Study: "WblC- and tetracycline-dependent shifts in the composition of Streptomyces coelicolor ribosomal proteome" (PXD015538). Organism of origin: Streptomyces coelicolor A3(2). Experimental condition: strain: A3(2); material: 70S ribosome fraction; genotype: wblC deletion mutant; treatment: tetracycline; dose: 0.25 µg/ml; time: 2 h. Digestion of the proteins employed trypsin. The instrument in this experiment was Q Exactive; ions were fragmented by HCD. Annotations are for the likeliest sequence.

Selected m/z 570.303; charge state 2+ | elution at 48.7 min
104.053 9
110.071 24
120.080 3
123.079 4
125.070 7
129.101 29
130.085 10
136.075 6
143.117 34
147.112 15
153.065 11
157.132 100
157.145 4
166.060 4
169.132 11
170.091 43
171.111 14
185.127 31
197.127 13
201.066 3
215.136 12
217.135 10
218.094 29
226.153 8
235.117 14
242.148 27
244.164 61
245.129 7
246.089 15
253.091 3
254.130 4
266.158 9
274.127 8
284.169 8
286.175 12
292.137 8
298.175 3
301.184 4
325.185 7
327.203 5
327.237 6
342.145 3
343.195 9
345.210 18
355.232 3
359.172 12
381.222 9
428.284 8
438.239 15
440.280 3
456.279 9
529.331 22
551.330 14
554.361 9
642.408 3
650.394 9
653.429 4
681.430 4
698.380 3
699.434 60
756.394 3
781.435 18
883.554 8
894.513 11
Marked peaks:
mz,ion
147.11,y1
284.17,y2
381.22,y3
438.24,y4
551.33,y5
650.39,y6
781.44,y7
894.51,y8
246.09,b2
359.17,b3
129.10,y1-H2O
130.09,y1-NH3
266.16,y2-H2O
342.15,b3-NH3
218.09,a2
292.14,GPH internal
104.05,immonium M
110.07,immonium H
Ranking: {"NMIMVLGPHK": "high, 99%"}
Chemical formula: C50H86N14O12S2 | Calculated monoisotopic mass: 1138.5991 Da | Matched intensity: 28% | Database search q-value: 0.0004 | From protein: Translation initiation factor IF-3 (infC, O88060) | Residues: 160-169 | Neutral mass: 1138.591 Da | Order not shown by the fragments: N1-M2